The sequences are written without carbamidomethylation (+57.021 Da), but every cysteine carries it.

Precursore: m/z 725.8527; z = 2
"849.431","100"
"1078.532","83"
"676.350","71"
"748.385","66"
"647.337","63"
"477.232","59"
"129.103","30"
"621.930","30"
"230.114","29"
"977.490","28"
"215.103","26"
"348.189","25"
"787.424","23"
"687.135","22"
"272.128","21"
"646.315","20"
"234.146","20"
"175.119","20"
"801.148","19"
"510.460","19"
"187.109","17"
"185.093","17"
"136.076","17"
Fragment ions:
mz,ion
129.103,y1-H2O+
187.109,a2+
215.103,b2+
230.114,int TQ
234.146,y2+
272.128,b3+
348.189,y3+
477.232,y4+
647.337,y6+
748.385,y7+
849.431,y8+
977.490,y9+
1078.532,y10+
Rank 1: VDGTTQTTGIENSK
Certainty: 0.99
Lower-ranked matches: n/a
Modified residues: none
Calculated mass: 1449.6947 Da
Precursor error: -2.7 ppm
Bonds covered: 10 of 13
Peptide ends: one end was not made by the enzyme
Order not shown by the fragments: V1-D2, G9-I10, S13-K14

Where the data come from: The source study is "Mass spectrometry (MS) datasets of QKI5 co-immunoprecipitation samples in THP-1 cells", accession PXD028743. Species sampled: Homo sapiens. Sample conditions: strain: THP-1; material: nuclear lysate; treatment: anti-QKI5 immunoprecipitation. Digestion: trypsin. Fragmentation by HCD; spectra measured on Q Exactive.